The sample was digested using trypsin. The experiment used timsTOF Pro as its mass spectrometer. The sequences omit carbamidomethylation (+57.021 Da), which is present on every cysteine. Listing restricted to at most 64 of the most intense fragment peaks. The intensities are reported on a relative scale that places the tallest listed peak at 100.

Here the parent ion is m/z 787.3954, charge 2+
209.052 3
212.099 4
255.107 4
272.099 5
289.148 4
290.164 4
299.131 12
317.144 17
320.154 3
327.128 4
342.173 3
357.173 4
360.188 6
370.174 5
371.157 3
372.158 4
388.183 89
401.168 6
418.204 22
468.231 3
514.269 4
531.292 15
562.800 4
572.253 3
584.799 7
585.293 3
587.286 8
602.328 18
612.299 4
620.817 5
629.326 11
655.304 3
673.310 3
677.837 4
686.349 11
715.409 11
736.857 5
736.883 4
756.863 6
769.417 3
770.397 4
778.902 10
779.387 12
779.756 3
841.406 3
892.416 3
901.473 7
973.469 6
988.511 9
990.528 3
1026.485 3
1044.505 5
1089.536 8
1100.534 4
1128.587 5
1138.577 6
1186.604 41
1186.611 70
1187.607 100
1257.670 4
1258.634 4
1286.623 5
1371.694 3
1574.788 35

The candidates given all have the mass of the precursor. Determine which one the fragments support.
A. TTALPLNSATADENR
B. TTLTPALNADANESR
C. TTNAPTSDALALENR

It's C: TTNAPTSDALALENR. Matches (b and y ions) = 4 for A, 3 for B and 15 for C.

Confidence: almost certain
Assigned peaks: 418.204 = y3, 531.292 = y4, 602.328 = y5, 715.409 = y6, 901.473 = y8, 988.511 = y9, 1089.536 = y10, 1186.604 = y11, 629.326 = y12++, 1371.694 = y13, 686.349 = y13++, 736.883 = y14++, 317.144 = b3, 388.183 = b4, 673.310 = b7, 514.269 = y4-NH3, 585.293 = y5-NH3, 769.417 = y7-NH3, 584.799 = y11-H2O++, 620.817 = y12-NH3++, 677.837 = y13-NH3++, 299.131 = b3-H2O, 370.174 = b4-H2O, 371.157 = b4-NH3, 655.304 = b7-H2O, 1026.485 = b11-NH3, 1138.577 = b12-H2O, 289.148 = a3, 360.188 = a4, 401.168 = int PTSD